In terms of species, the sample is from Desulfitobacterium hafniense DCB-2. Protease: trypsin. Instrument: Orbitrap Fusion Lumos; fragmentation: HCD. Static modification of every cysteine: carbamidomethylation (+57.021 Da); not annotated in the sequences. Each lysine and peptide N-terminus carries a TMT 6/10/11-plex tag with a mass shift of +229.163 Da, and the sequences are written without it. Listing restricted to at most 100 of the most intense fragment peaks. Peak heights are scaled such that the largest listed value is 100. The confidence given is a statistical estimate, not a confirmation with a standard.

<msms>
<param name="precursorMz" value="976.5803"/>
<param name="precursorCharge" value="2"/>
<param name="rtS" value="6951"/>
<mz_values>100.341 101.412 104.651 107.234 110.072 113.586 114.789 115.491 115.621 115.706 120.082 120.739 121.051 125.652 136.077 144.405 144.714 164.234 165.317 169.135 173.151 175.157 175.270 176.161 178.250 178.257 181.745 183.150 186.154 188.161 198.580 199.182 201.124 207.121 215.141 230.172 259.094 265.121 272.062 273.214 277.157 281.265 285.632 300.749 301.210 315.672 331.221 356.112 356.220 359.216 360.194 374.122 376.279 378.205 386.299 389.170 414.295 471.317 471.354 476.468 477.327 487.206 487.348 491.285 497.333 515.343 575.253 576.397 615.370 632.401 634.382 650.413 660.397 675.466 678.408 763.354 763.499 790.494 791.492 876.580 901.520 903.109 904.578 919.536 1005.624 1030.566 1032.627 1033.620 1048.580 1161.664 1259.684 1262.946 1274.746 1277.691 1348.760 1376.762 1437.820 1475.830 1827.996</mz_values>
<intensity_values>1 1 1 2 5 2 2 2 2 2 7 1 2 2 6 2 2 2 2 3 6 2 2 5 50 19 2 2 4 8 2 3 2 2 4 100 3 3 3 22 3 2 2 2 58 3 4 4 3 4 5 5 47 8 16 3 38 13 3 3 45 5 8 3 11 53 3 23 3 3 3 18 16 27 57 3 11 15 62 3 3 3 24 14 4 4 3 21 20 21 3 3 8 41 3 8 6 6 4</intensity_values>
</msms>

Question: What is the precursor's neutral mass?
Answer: (m/z − 1.00728) × 2 = 1951.146 Da.

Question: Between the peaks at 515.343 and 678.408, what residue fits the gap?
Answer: They sit 163.065 apart, and that matches tyrosine (Y) (residue mass 163.063).

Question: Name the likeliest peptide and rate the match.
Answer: ALTYLLEEDVVTK
Reliability: 99%

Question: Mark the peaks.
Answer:
* 136.077 = Imm-Y
* 201.124 = internal VT
* 215.141 = internal LT
* 230.172 = whole tag
* 259.094 = internal EE
* 265.121 = internal TY
* 273.214 = a1
* 277.157 = internal YL
* 301.210 = b1
* 356.112 = internal EED-H2O
* 356.220 = internal LLE
* 360.194 = internal LTY-H2O
* 374.122 = internal EED
* 376.279 = y1
* 378.205 = internal LTY
* 386.299 = a2
* 414.295 = b2
* 477.327 = y2
* 487.206 = internal LEED
* 487.348 = a3
* 497.333 = b3-H2O
* 515.343 = b3
* 576.397 = y3
* 650.413 = a4
* 660.397 = b4-H2O
* 675.466 = y4
* 678.408 = b4
* 763.499 = a5
* 790.494 = y5
* 791.492 = b5
* 876.580 = a6
* 901.520 = y6-H2O
* 904.578 = b6
* 919.536 = y6
* 1005.624 = a7
* 1030.566 = y7-H2O
* 1033.620 = b7
* 1048.580 = y7
* 1161.664 = y8
* 1259.684 = b9-H2O
* 1274.746 = y9
* 1277.691 = b9
* 1348.760 = a10
* 1376.762 = b10
* 1437.820 = y10
* 1475.830 = b11

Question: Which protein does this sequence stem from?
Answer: Large ribosomal subunit protein bL17 (rplQ, B8G1Z5), residues 62 to 74.

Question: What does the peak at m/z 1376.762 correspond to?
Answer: The peak at m/z 1376.762 is the ion b10, which here means the first 10 residues (ALTYLLEEDV), charge 1+.

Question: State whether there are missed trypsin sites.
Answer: No missed cleavages.

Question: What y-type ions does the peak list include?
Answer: y1, y2, y3, y4, y5, y6, y7, y8, y9 and y10.